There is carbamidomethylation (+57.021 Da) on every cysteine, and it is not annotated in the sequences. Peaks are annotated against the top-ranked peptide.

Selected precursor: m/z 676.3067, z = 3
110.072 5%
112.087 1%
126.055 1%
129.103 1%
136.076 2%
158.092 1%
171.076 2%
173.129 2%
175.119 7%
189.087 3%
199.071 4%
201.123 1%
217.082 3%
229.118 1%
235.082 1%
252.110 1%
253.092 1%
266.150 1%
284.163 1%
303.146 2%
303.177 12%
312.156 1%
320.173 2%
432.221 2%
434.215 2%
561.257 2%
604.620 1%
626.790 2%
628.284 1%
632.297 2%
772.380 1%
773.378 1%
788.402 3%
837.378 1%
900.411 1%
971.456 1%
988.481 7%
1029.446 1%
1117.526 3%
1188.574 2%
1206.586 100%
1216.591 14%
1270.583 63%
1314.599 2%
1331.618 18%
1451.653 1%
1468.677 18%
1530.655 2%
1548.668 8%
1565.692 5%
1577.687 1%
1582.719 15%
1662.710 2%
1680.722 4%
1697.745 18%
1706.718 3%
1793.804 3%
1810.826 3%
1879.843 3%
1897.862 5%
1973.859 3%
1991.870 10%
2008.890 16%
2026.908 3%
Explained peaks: 175.12: y1, 303.18: y2, 432.22: y3, 561.26: y4, 632.30: y5, 788.40: y6, 988.48: y8, 1117.53: y9, 1216.59: y10, 1331.62: y11, 1468.68: y12, 1582.72: y13, 1697.75: y14, 1810.83: y15, 1897.86: y16, 217.08: b2, 158.09: y1-NH3, 900.41: y7-NH3, 971.46: y8-NH3, 1314.60: y11-NH3, 1451.65: y12-NH3, 1565.69: y13-NH3, 1680.72: y14-NH3, 1793.80: y15-NH3, 1879.84: y16-H2O, 199.07: b2-H2O, 312.16: b3-H2O, 1577.69: b14-H2O, 1706.72: b15-H2O, 189.09: a2, 2026.91: prec, 173.13: int. SL-CO, 201.12: int. SL, 229.12: int. LD, 252.11: int. NH, 253.09: int. HD, 110.07: Imm-H, 112.09: Imm-R-NH3
Top candidate: ESLDNHDVEAERAEEQR
ID confidence: 99%
Theoretical neutral mass: 2025.8988 Da; Precursor mass error: -0.3 ppm; Explained intensity: 44%; Backbone bonds with an ion: 15 of 16; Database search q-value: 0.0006; Precursor neutral mass: 2025.898 Da; Order taken from the database: A10-E11

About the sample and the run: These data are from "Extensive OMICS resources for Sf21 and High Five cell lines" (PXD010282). Species in the dataset: Spodoptera frugiperda and Trichoplusia ni. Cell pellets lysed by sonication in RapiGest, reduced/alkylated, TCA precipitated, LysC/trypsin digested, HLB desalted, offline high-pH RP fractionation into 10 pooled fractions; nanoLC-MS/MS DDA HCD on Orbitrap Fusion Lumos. Recorded for this sample: strain: Sf21; material: cells; extract: tryptic peptides, high pH reversed-phase prefractionated; method: MaxQuant Andromeda peak list, HCD FTMS. Protease: trypsin. Multiply charged fragments may be listed at their singly charged m/z, since the data were charge-deconvoluted.